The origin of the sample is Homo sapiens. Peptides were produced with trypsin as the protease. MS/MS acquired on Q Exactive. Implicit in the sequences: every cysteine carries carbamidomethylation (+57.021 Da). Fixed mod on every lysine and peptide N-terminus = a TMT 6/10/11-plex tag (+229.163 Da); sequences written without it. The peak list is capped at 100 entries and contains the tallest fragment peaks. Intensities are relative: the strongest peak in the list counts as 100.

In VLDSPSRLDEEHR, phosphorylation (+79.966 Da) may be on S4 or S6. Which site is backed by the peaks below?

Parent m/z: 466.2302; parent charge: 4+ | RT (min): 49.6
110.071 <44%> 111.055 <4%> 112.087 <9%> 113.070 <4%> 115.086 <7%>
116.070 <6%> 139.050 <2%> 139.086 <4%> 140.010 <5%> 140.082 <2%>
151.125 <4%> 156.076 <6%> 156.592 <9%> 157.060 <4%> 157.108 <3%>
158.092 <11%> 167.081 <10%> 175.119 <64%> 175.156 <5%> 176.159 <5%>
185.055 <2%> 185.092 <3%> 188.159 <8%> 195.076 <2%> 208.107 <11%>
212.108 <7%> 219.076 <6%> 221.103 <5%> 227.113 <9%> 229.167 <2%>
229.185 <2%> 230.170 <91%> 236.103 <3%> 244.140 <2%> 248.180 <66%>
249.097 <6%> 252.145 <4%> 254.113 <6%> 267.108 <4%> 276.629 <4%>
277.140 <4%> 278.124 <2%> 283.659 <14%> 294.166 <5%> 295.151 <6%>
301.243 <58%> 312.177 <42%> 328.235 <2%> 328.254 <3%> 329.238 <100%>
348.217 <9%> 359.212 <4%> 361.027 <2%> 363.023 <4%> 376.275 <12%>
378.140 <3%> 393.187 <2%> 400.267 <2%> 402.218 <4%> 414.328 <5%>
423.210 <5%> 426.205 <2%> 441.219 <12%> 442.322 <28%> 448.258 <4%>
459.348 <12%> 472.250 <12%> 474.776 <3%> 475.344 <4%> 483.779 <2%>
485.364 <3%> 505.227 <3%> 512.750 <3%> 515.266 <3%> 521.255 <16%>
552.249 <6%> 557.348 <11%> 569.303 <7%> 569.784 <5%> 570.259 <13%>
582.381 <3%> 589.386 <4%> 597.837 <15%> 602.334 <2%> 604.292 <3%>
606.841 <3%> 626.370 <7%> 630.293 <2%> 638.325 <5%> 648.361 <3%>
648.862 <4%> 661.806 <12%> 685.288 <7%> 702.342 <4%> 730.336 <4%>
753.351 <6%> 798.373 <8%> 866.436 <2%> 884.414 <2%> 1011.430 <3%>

The observation of y(8)^2 at 521.255 and y(9)^2 at 569.784 is consistent with S4 and inconsistent with S6. The location is S4: VLDS[+79.9663]PSRLDEEHR.

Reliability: 0.99
Matched peaks: 175.119 y(1), 312.177 y(2), 156.592 y(2)^2, 441.219 y(3), 570.259 y(4), 685.288 y(5), 798.373 y(6), 521.255 y(8)^2, 569.784 y(9)^2, 329.238 b(1), 442.322 b(2), 557.348 b(3), 157.108 y(1)-H2O, 158.092 y(1)-NH3, 294.166 y(2)-H2O, 295.151 y(2)-NH3, 423.210 y(3)-H2O, 212.108 y(3)-H2O^2, 552.249 y(4)-H2O, 276.629 y(4)-H2O^2, 604.292 y(10)-H3PO4^2, 661.806 y(11)-H3PO4^2, 626.370 b(4)-H3PO4, 483.779 b(7)-H3PO4^2, 597.837 b(9)-H3PO4^2, 702.342 b(10)-H2O^2, 301.243 a(1), 414.328 a(2), 167.081 internal-PS-H2O, 185.092 internal-PS, 244.140 internal-SR, 249.097 internal-EH-H2O, 267.108 internal-EH, 472.250 internal-SRLD, 569.303 internal-PSRLD, 110.071 imm H, 112.087 imm R-NH3, 230.170 whole tag